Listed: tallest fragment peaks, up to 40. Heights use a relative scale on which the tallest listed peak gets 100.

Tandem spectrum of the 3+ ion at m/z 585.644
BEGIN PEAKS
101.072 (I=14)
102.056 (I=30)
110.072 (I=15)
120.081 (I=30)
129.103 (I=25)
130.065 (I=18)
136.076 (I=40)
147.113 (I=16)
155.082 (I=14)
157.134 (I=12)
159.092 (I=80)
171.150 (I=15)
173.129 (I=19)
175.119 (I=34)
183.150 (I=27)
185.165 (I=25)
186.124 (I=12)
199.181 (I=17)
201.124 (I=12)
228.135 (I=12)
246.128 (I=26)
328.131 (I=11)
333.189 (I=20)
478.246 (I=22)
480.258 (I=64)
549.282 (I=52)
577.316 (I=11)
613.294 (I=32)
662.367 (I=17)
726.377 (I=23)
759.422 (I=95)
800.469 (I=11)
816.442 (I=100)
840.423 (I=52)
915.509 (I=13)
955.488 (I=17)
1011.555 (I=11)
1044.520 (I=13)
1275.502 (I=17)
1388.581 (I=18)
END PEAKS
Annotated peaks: 155.082: GP internal, 175.119: y1, 228.135: LN internal, 478.246: y4, 549.282: y5, 613.294: b6, 662.367: y6, 726.377: b7, 759.422: y7, 816.442: y8, 840.423: b8, 915.509: y9
Leading candidate: DK[+57.0215]SGPALNVGPIATAMR
Certainty: about even
Alternatives: [+57.0215]-DKSGPALNVGPIATAMR (less likely)
The peaks do not settle the modification site.
Neutral mass: 1753.910 Da

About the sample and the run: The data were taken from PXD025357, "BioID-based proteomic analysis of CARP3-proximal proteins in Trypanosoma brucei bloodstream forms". The sample comes from Trypanosoma brucei. Sample details: material: cells; time: bloodstream form. Digestion enzyme: trypsin. The peptides were measured on Q Exactive. Fragment peaks have been charge-reduced to 1+ wherever their charge could be determined.